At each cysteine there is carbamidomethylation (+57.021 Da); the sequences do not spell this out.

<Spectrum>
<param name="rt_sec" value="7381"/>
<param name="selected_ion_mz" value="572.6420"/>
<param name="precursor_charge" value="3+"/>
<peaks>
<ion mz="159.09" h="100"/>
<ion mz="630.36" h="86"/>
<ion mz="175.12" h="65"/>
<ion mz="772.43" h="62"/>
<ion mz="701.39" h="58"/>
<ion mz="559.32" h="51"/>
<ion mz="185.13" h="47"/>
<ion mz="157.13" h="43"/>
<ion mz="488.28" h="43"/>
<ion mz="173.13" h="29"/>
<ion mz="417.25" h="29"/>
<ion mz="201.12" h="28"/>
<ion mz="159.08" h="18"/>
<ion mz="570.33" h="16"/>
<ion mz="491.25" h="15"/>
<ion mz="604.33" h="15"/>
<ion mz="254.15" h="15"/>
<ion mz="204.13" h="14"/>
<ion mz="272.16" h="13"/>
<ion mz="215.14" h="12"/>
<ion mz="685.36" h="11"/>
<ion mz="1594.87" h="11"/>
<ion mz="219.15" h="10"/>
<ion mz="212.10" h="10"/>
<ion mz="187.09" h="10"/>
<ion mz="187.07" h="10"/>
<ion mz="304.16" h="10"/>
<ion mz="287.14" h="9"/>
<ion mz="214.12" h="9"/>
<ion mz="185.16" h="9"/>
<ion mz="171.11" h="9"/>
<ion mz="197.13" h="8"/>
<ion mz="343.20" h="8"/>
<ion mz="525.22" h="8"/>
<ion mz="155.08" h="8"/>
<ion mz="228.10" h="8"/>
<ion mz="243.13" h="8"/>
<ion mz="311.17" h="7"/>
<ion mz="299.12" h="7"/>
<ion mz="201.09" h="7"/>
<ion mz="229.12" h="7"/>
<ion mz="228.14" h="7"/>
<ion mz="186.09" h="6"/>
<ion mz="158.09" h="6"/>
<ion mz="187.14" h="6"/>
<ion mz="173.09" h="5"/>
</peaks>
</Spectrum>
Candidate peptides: {"LASISGTWQAAAAALER": "99%"}
Calculated mass: 1714.9002 Da
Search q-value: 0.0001
Source protein: Efflux ABC transporter, transmembrane ATP-binding protein (SPO3030, Q5LP22)
Protein positions: 339-355
Taxon: Ruegeria pomeroyi
Measured neutral mass: 1714.904 Da
Annotated peaks: 175.12 = y1+, 304.16 = y2+, 417.25 = y3+, 488.28 = y4+, 559.32 = y5+, 630.36 = y6+, 701.39 = y7+, 772.43 = y8+, 185.13 = b2+, 272.16 = b3+, 158.09 = y1-NH3+, 287.14 = y2-NH3+, 254.15 = b3-H2O+, 157.13 = a2+, 159.08 = internal AS, 173.13 = internal SI-CO, 201.12 = internal SI, 214.12 = internal AAA, 215.14 = internal LE-CO, 243.13 = internal LE, 159.09 = Imm-W

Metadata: Species in the dataset: Alteromonas macleodii and Ruegeria pomeroyi DSS-3. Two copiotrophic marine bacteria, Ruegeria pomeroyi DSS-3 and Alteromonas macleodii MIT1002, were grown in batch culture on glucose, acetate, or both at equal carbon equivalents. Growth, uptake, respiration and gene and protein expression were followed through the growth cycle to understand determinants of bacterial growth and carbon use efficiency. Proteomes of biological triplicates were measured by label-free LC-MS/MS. Conditions of this sample: strain: DSS-3; material: cells; medium: acetate. The peptides come from proteins digested with trypsin. Instrument | Orbitrap Fusion.